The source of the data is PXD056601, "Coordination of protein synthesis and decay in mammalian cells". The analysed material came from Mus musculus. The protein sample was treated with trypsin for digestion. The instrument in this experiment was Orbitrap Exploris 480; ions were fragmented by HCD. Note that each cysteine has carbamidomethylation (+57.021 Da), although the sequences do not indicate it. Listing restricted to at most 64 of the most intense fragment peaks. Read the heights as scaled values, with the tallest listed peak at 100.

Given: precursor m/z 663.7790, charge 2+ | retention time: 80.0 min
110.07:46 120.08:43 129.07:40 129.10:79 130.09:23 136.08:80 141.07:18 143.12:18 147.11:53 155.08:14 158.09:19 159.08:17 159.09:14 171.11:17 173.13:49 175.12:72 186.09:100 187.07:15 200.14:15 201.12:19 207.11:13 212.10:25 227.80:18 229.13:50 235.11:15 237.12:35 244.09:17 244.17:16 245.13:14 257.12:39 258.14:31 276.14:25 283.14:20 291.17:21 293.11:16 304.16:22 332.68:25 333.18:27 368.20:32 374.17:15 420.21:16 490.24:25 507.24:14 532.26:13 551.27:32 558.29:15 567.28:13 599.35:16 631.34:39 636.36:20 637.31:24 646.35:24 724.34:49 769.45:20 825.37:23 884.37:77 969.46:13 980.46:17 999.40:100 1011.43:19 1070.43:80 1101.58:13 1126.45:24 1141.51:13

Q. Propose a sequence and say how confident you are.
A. {"AGGAADCSFWER": "99%"}

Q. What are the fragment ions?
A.
immonium F 120.08
b2 129.07
a3 158.09
immonium W 159.09
y1 175.12
b3 186.09
a4 229.13
b4 257.12
y2 304.16
y3 490.24
y4 637.31
y5 724.34
y6 884.37
y7 999.40
y8 1070.43

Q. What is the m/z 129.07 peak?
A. Ion b2 is the peak at m/z 129.07: the first 2 residues (AG), charge 1+.

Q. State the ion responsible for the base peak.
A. Ion y7 is the peak at m/z 999.40: the last 7 residues (DCSFWER), charge 1+.

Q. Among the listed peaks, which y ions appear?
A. y1, y2, y3, y4, y5, y6, y7 and y8.

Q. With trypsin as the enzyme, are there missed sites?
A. No missed cleavages.